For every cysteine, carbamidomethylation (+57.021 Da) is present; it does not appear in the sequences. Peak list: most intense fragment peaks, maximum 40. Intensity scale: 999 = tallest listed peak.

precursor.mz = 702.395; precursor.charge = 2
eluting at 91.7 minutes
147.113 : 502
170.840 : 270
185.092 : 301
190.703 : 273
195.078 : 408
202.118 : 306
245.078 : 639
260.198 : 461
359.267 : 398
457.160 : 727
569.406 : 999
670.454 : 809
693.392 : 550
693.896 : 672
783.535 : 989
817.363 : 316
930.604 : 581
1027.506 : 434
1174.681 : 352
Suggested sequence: QTDEFITPIVIK
Reliability: secure, 98%
Other contenders: none close
PTMs: none; Formula: C65H106N14O20; Intensity explained: 84%; Bonds covered: 8 of 11
Matched peaks:
147.113,y1
260.198,y2
359.267,y3
569.406,y5
670.454,y6
783.535,y7
930.604,y8
1174.681,y10
457.160,b4-NH3
1027.506,b9-H2O
202.118,a2
693.392,p-H2O++
245.078,DE internal
693.896,p-H2O++ 13C

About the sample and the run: The study's record names Ramazzottius varieornatus and Hypsibius exemplaris. Sample conditions: material: storage cells; treatment: starved 48 h. The protease here was trypsin. Peptides were fragmented with HCD and the spectra were recorded on Orbitrap Exploris 480.